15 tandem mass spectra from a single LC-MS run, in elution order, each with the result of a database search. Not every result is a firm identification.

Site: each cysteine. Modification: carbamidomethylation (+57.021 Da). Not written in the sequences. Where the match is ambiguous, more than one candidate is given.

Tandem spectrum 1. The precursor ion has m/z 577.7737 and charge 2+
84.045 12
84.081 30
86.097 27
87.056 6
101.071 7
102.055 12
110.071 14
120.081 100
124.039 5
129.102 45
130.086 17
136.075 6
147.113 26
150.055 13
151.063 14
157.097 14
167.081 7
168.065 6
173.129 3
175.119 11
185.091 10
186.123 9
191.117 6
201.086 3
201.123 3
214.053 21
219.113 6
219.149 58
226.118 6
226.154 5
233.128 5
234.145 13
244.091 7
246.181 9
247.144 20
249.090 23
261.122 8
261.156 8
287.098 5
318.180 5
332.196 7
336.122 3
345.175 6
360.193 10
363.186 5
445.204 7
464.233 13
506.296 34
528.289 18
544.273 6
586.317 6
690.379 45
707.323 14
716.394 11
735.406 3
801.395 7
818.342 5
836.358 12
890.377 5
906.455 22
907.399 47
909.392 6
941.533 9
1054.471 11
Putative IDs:
#1 VFAENETESK isolated at M+1	confident
Mods: none | Intensity explained: 51% | Precursor neutral mass: 1153.533 Da (M+1 peak)
Fragment assignments:
84.05	imm E-H2O
84.08	imm K-NH3
87.06	imm N
102.06	imm E
120.08	imm F
129.10	y1-H2O
130.09	y1-NH3
147.11	y1
219.15	a2
234.15	y2
247.14	b2
318.18	b3
345.18	y3-H2O
363.19	y3
445.20	y8-H2O(2+)
464.23	y4
707.32	y6
818.34	y7-H2O
836.36	y7
890.38	y8-NH3
907.40	y8
1054.47	y9

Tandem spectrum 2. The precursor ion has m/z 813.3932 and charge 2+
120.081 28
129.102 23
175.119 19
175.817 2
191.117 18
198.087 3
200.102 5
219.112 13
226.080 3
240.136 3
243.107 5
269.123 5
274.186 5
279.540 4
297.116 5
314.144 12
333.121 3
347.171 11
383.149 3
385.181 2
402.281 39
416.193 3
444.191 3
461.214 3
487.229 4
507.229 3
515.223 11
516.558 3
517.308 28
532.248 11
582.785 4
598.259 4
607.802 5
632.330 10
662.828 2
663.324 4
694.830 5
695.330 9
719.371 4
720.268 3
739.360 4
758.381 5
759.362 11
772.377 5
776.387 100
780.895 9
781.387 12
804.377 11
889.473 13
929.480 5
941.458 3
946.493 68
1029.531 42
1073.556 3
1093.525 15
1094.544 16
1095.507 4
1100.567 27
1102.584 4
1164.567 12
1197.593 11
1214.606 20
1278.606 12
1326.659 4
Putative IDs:
#1 FAQNAM[Oxidation]GIGSDDKVR isolated at M+1	confident
Mods: oxidation on M6 | Intensity explained: 80% | Precursor neutral mass: 1624.772 Da (M+1 peak)
Fragment assignments:
120.08	imm F
175.12	y1
191.12	a2
200.10	internal AQ
219.11	b2
243.11	internal QN
274.19	y2
314.14	internal AQN
333.12	internal NAM[Oxidation]
347.17	b3
385.18	internal AQNA
402.28	y3
444.19	b4-NH3
461.21	b4
515.22	b5-NH3
517.31	y4
532.25	b5
582.79	y11(2+)
632.33	y5
694.83	y13-H2O(2+)
695.33	y13-NH3(2+)
719.37	y6
739.36	y14(2+)
758.38	y7-H2O
759.36	y7-NH3
776.39	y7
780.90	precursor-CH4SO(2+)
804.38	precursor-NH3(2+)
889.47	y8
946.49	y9
1029.53	y10-CH4SO
1093.53	y10
1100.57	y11-CH4SO
1164.57	y11
1214.61	y12-CH4SO
1278.61	y12

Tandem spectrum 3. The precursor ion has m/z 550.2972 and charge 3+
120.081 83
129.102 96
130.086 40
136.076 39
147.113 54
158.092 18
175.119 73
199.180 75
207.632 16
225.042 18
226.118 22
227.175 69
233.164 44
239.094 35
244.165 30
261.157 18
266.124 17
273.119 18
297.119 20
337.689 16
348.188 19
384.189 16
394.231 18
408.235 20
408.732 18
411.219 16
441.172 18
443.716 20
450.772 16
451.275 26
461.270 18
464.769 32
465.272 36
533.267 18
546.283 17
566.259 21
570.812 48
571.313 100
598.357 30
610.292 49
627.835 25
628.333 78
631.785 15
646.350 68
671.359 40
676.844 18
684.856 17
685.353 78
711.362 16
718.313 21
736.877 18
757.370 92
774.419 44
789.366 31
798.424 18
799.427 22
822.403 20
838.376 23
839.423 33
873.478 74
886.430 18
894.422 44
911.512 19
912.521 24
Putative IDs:
#1 RREPYLLPDNNMK isolated at M+3	fairly confident
Mods: none | Intensity explained: 35% | Precursor neutral mass: 1647.870 Da (M+3 peak)
Fragment assignments:
129.10	y1-H2O
130.09	y1-NH3
136.08	imm Y
147.11	y1
408.24	b6(2+)
464.77	b7(2+)
465.27	b7(2+) isotope
570.81	b9(2+)
571.31	b9(2+) isotope
627.84	b10(2+)
628.33	b10(2+) isotope
684.86	b11(2+)
685.35	b5-NH3
718.31	y6
736.88	y12-NH3(2+)
798.42	b6-NH3
799.43	b6-NH3 isotope
911.51	b7-NH3
912.52	b7-NH3 isotope

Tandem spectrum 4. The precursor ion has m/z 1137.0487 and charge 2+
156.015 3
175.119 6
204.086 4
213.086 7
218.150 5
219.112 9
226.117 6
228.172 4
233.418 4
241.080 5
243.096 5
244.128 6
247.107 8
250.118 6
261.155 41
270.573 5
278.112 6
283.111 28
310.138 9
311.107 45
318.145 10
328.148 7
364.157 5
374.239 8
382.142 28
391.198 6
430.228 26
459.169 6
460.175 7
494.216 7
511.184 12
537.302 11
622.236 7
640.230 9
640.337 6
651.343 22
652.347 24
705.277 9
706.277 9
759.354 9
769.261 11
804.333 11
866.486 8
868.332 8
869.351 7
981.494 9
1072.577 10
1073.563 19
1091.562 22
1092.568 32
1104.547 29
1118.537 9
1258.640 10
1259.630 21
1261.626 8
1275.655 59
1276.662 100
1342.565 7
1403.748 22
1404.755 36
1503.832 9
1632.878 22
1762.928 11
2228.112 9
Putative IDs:
#1 M[Oxidation]YAEEEVKPSPETINYLNK isolated at M+2	confident
Mods: oxidation on M1 | Intensity explained: 63% | Precursor neutral mass: 2272.083 Da (M+2 peak)
Fragment assignments:
244.13	y2-NH3
247.11	b2-CH4SO
261.16	y2
283.11	a2
310.14	internal PET-H2O
311.11	b2
318.15	b3-CH4SO
328.15	internal PET
374.24	y3
382.14	b3
391.20	internal INY
459.17	internal AEEE
511.18	b4
537.30	y4
640.23	b5
651.34	y5
652.35	y5 isotope
804.33	b7-CH4SO
868.33	b7
1073.56	y9-H2O
1091.56	y9
1092.57	y9 isotope
1275.66	y11
1276.66	y11 isotope
1403.75	y12
1404.76	y12 isotope

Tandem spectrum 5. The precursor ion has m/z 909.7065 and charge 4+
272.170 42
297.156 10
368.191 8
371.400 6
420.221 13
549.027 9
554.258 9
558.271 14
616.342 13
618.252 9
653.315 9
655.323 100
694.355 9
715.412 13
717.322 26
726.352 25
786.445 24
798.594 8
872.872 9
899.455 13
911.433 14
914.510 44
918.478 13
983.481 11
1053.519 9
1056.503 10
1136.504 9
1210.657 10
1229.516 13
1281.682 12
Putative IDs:
#1 AEM[Oxidation]AAGAVPPGPAPVVAQPGAAAPTQWAAAGQAPPGCPK isolated at M+2	tentative
Precursor neutral mass: 3634.797 Da (M+2 peak)
Fragment assignments:
297.16	internal AQP
368.19	internal PGAAA
420.22	internal PPGPA
554.26	y12-NH3(2+)
558.27	y5
618.25	b7
655.32	y6
717.32	b8
726.35	y7
911.43	b10
1053.52	y11

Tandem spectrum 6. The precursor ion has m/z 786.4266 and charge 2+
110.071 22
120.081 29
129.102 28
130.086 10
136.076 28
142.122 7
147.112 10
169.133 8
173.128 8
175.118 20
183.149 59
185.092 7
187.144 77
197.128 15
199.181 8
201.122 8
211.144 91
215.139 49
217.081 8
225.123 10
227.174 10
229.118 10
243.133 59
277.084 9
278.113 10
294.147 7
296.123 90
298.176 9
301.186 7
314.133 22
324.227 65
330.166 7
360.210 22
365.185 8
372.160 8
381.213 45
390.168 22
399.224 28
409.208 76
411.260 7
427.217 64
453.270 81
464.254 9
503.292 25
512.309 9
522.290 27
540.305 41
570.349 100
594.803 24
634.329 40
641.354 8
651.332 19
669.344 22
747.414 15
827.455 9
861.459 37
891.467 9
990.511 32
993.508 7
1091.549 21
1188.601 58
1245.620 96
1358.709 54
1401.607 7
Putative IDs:
#1 ELSPLEKAQADKNK isolated at M+1	confident
Mods: none | Intensity explained: 26% | Precursor neutral mass: 1570.839 Da (M+1 peak)
Fragment assignments:
129.10	y1-H2O
130.09	y1-NH3
147.11	y1
215.14	a2
225.12	b2-H2O
243.13	b2
298.18	internal LSP
330.17	b3
399.22	b7(2+)
409.21	b4-H2O
411.26	internal LSPL
427.22	b4
512.31	a5
522.29	b5-H2O
540.31	b5
651.33	b6-H2O
669.34	b6

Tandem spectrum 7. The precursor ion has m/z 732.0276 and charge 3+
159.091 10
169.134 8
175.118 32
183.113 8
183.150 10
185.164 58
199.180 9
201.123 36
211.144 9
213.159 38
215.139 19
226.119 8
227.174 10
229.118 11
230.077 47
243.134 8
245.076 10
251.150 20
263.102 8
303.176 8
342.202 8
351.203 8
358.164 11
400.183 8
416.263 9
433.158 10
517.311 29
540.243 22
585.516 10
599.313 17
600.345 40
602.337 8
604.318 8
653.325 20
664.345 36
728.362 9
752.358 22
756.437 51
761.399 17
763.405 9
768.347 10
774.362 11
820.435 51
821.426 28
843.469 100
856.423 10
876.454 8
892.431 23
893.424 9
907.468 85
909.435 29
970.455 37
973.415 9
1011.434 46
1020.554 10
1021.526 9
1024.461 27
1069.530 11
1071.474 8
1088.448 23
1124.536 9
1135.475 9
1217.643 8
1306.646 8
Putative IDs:
#1 VIESTDELGNDLSGVM[Oxidation]TLQR isolated at M+1	confident
Mods: oxidation on M16 | Intensity explained: 47% | Precursor neutral mass: 2193.061 Da (M+1 peak)
Fragment assignments:
175.12	y1
185.16	a2
213.16	b2
303.18	y2
342.20	b3
358.16	internal DEL
400.18	internal LGND
416.26	y3
433.16	internal ESTD
517.31	y4
600.35	y5-CH4SO
664.35	y5
756.44	y7-CH4SO
763.41	y6
774.36	b7
820.44	y7
843.47	y8-CH4SO
907.47	y8
1020.55	y9
1306.65	y12

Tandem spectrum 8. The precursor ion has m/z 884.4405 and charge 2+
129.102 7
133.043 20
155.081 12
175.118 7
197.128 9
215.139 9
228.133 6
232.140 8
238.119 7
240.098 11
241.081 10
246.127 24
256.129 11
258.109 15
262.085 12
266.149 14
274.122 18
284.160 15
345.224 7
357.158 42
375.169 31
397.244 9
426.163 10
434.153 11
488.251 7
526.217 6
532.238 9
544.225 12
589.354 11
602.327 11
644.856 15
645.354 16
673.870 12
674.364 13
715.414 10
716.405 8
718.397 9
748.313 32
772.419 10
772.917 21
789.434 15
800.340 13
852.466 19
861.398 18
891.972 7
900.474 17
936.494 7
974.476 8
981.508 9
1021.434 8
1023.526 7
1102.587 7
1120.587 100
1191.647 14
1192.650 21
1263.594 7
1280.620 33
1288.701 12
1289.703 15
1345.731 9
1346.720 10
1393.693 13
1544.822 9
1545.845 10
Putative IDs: not identified
Precursor neutral mass: 1766.866 Da

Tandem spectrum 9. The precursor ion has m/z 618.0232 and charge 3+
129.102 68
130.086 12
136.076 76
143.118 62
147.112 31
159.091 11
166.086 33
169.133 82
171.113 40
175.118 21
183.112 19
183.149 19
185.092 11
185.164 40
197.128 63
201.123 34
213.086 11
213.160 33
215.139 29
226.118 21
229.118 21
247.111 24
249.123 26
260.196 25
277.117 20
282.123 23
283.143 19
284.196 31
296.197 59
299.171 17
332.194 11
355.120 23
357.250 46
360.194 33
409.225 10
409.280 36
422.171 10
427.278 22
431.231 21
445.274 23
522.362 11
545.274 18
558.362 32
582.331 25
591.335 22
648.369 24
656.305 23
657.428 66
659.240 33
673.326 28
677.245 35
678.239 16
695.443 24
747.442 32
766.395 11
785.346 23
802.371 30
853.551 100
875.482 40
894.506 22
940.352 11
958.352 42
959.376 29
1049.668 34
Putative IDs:
#1 VM[Oxidation]LANQEPVPVVLLANK isolated at M+1	confident
Mods: oxidation on M2 | Intensity explained: 38% | Precursor neutral mass: 1851.048 Da (M+1 peak)
Fragment assignments:
129.10	y1-H2O
130.09	y1-NH3
147.11	y1
183.11	b2-CH4SO
247.11	b2
296.20	b3-CH4SO
299.17	internal LAN
332.19	y3
360.19	b3
409.28	internal PVVL
427.28	y8(2+)
431.23	b4
445.27	y4
522.36	internal PVVLL
545.27	b5
558.36	y5
656.31	b6-NH3
657.43	y6
673.33	b6
785.35	b7-NH3
802.37	b7
853.55	y8
1049.67	y10

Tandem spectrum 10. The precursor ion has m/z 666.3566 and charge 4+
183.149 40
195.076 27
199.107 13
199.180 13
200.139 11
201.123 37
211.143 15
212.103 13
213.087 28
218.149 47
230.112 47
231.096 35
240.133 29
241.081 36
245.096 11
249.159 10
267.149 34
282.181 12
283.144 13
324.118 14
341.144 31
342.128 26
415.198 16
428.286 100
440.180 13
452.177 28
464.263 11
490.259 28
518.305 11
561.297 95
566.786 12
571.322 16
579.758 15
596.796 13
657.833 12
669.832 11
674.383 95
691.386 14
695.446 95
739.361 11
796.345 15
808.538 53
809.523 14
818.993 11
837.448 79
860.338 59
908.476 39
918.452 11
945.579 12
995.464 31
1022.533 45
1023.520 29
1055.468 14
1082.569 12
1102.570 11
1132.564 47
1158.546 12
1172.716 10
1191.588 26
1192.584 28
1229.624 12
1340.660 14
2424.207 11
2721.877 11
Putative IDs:
#1 EETQFYEVHNIVVQHIGPIPIAK isolated at M+1	fairly confident
Mods: none | Intensity explained: 29% | Precursor neutral mass: 2661.397 Da (M+1 peak)
Fragment assignments:
200.14	y2-H2O
201.12	y2-NH3
218.15	y2
231.10	a2
241.08	b2-H2O
282.18	internal PIA
342.13	b3-H2O
428.29	y4
440.18	internal FYE
464.26	internal VHNI
695.45	y7
808.54	y8
918.45	b15-H2O(2+)
945.58	y9
1172.72	y11

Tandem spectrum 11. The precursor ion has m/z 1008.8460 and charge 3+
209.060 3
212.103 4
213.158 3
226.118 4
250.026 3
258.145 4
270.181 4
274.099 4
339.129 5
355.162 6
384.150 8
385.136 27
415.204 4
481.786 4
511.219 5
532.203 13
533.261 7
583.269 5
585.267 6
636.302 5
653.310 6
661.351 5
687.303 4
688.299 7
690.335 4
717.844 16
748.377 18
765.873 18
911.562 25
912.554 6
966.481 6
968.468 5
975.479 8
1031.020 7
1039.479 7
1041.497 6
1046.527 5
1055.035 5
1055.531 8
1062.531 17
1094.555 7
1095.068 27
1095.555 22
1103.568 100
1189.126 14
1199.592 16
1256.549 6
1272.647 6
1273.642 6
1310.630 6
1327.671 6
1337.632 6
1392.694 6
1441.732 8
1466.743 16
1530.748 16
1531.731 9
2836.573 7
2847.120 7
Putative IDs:
#1 QTGDFVGLPPAWNSLLQHSNISKEEQK isolated at M+1	fairly confident
Mods: none | Intensity explained: 50% | Precursor neutral mass: 3023.516 Da (M+1 peak)
Fragment assignments:
212.10	b2-H2O
258.15	y2-NH3
270.18	internal VGL
384.15	b4-H2O
385.14	b4-NH3
532.20	b5-NH3
533.26	y4
661.35	y5
687.30	b7-H2O
688.30	b7-NH3
748.38	y6
1046.53	y18-NH3(2+)
1055.04	y18(2+)
1055.53	y18(2+) isotope
1062.53	y9
1094.56	y19-H2O(2+)
1095.07	y19-NH3(2+)
1103.57	y19(2+)
1199.59	y10
1310.63	y11-NH3
1327.67	y11

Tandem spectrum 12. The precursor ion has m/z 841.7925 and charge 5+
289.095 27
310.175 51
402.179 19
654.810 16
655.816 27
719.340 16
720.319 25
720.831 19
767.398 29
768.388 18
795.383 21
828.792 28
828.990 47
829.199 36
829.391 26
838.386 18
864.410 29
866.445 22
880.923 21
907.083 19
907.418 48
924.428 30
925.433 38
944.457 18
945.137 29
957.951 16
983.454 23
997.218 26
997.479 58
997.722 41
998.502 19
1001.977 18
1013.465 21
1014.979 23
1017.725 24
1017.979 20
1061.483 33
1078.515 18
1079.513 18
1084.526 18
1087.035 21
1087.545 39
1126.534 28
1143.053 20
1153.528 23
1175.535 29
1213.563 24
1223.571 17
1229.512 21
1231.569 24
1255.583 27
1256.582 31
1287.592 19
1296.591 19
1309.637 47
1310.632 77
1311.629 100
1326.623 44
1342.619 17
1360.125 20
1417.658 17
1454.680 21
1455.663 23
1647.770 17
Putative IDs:
#1 M[Oxidation]AGTEVDHICQLIEECQGLDKIETLQNHENEEIYK isolated at M+2	leaning
Precursor neutral mass: 4203.926 Da (M+2 peak)
Fragment assignments:
310.18	y2
795.38	y6
907.08	y22(3+)
907.42	y22(3+) isotope
924.43	y7
925.43	y7 isotope
1001.98	y16(2+)
1061.48	y8
1078.52	y26(3+)
1087.04	y18(2+)
1087.55	y18(2+) isotope
1175.54	y9
1360.13	y22(2+)

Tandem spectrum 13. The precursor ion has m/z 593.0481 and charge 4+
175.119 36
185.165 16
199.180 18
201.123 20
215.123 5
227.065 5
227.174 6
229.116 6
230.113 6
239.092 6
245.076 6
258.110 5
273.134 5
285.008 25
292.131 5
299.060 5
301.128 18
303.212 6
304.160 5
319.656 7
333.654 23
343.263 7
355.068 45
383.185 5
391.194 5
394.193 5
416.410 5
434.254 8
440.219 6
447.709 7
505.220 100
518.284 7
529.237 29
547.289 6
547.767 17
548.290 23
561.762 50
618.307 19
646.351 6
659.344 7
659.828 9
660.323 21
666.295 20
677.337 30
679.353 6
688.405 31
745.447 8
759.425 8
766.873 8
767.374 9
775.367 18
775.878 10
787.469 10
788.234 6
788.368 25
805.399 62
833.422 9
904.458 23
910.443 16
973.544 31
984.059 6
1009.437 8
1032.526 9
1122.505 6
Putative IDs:
#1 HYIDHVEDLLTQVQENMKR isolated at M+1	confident
Mods: none | Intensity explained: 63% | Precursor neutral mass: 2368.163 Da (M+1 peak)
Fragment assignments:
175.12	y1
199.18	internal LL-CO
201.12	internal ID-CO
227.07	internal ED-H2O
227.17	internal LL
229.12	internal ID
230.11	internal TQ
245.08	internal ED
258.11	internal QE
273.13	a2
301.13	b2
303.21	y2
333.65	b5(2+)
383.19	b6(2+)
394.19	y6-H2O(2+)
434.25	y3
447.71	b7(2+)
505.22	b8(2+)
529.24	b4
548.29	y4
561.76	b9(2+)
618.31	b10(2+)
659.83	b11-H2O(2+)
660.32	y5-NH3
666.30	b5
677.34	y5
788.37	y6-NH3
805.40	y6
904.46	y7
1009.44	b8
1032.53	y8
1122.51	b9

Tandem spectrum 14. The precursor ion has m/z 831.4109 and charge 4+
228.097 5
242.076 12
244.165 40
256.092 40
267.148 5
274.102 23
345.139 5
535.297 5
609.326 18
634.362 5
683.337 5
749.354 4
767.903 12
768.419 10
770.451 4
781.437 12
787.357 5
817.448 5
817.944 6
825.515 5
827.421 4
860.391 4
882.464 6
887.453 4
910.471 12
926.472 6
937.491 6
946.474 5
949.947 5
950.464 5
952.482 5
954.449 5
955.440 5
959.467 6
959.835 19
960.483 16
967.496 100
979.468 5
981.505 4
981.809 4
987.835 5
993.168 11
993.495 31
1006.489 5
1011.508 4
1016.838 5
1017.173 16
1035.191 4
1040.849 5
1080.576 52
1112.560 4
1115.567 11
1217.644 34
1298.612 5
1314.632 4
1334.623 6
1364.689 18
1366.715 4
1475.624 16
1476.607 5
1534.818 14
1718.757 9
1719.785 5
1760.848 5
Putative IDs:
#1 DSAATTDEERQNLQEVGLFHLGEFVNVFR isolated at M+1	fairly confident
Mods: none | Intensity explained: 62% | Precursor neutral mass: 3321.614 Da (M+1 peak)
Fragment assignments:
256.09	b3-H2O
274.10	b3
345.14	b4
535.30	y4
609.33	y10(2+)
634.36	y5
767.90	y13(2+)
781.44	y6
817.45	y14(2+)
817.94	y14(2+) isotope
887.45	y22(3+)
910.47	y7
937.49	y16-NH3(2+)
950.46	y8-NH3
959.47	y24(3+)
967.50	y8
979.47	b18(2+)
993.17	y25(3+)
993.50	y25(3+) isotope
1016.84	y26(3+)
1017.17	y26(3+) isotope
1080.58	y9
1217.64	y10
1364.69	y11
1534.82	y13

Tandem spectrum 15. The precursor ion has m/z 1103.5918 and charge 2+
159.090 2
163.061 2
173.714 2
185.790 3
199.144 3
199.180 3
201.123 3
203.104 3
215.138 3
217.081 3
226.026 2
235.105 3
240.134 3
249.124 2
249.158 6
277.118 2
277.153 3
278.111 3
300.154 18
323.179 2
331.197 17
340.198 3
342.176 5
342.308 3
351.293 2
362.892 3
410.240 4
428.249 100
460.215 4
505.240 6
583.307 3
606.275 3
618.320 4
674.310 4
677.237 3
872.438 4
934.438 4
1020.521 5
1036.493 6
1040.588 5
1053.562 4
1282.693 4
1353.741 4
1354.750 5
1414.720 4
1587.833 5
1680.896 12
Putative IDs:
#1 LYNNISFAELGSLLEIPPSK isolated at M+1	fairly confident
Mods: none | Intensity explained: 66% | Precursor neutral mass: 2205.169 Da (M+1 peak)
Fragment assignments:
201.12	internal IS
235.11	internal SF
249.16	a2
277.15	b2
278.11	internal YN
300.15	internal ELG
331.20	y3
342.18	internal NNI
410.24	y4-H2O
428.25	y4
505.24	b4
618.32	b5
1040.59	y10
1282.69	y12
1353.74	y13
1354.75	y13 isotope
1587.83	y15

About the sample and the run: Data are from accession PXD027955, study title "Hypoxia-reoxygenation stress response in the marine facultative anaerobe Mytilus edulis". Organism of origin: Mytilus edulis. Experimental condition: material: digestive gland mitochondria; extract: phosphoprotein enrichment; treatment: hypoxia-reoxygenation (10 min anoxia, 15 min reoxygenation). Cleavage enzyme: trypsin. Source instrument: Q Exactive.